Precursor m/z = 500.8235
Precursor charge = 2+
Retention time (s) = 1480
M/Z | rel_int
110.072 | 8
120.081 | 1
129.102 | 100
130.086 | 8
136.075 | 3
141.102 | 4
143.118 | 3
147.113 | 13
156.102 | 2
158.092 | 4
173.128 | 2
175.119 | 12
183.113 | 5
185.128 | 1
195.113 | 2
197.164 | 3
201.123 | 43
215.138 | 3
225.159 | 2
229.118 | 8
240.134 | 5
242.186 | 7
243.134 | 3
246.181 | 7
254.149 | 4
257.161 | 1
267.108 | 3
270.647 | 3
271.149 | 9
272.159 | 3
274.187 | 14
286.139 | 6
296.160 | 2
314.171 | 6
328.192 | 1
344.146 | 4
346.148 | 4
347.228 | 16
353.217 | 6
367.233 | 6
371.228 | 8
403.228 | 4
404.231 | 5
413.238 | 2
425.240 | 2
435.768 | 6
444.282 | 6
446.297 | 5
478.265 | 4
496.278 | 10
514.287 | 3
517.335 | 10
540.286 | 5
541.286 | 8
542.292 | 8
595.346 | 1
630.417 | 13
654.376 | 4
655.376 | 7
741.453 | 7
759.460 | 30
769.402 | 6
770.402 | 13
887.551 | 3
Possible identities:
- IKEIAVTVK, near certain
Modified residues: none; Molecular formula: C46H85N11O13; Mass error: -0.4 ppm; Share of listed intensity explained: 52%; Protein match: T-complex protein 1 subunit eta (CCT7, Q99832); Residues the ladder does not order: none
Peaks accounted for:
129.102  y1-H2O
130.086  y1-NH3
147.113  y1
215.138  y4-NH3(2+)
225.159  b2-NH3
242.186  b2
246.181  y2
254.149  int. AVT-H2O
272.159  int. AVT
296.160  int. EIA-H2O
314.171  int. EIA
347.228  y3
353.217  b3-H2O
371.228  b3
413.238  int. EIAV
435.768  y8-NH3(2+)
444.282  y8(2+)
446.297  y4
517.335  y5
630.417  y6
741.453  y7-H2O
759.460  y7
887.551  y8

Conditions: Taxon: Homo sapiens. The sample: strain: HEK293T; material: cells; genotype: control shRNA; extract: anti-FLAG immunoprecipitation. Protease used: trypsin. Setup: Q Exactive, HCD.